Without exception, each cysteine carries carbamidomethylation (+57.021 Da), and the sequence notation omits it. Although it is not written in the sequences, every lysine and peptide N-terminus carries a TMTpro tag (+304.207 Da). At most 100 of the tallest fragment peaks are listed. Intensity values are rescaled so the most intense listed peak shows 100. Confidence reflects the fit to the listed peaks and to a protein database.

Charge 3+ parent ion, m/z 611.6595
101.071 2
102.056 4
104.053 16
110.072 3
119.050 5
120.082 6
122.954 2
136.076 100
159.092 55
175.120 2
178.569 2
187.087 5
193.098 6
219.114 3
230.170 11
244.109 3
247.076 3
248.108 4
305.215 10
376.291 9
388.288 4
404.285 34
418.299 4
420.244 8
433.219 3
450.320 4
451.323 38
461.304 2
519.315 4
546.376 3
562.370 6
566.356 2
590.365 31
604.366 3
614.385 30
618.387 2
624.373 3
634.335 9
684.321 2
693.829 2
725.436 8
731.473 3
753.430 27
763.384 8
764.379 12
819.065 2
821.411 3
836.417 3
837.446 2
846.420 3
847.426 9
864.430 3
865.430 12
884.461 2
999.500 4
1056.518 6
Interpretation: VWYMDGYYK 99%
Error: +5.6 ppm
Cleavages seen: 7 of 8
Protein: Noelin-2 (Olfm2, Q8BM13)
Observed mass: 1831.957 Da
Marked peaks:
mz,ion
136.076,immonium Y
159.092,immonium W
451.323,y(1)
404.285,b(1)
590.365,b(2)
614.385,y(2)
753.430,b(3)
104.053,immonium M
305.215,tag ion
376.291,a(1)
725.436,a(3)
562.370,a(2)
1056.518,b(6)
999.500,b(5)
247.076,internal MD

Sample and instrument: Species: Mus musculus. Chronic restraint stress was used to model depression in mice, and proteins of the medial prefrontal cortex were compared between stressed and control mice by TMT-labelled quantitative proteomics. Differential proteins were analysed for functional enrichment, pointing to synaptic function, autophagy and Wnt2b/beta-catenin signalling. Experimental condition: material: medial prefrontal cortex. The proteins had been digested by trypsin. Instrument used: Orbitrap Fusion Lumos.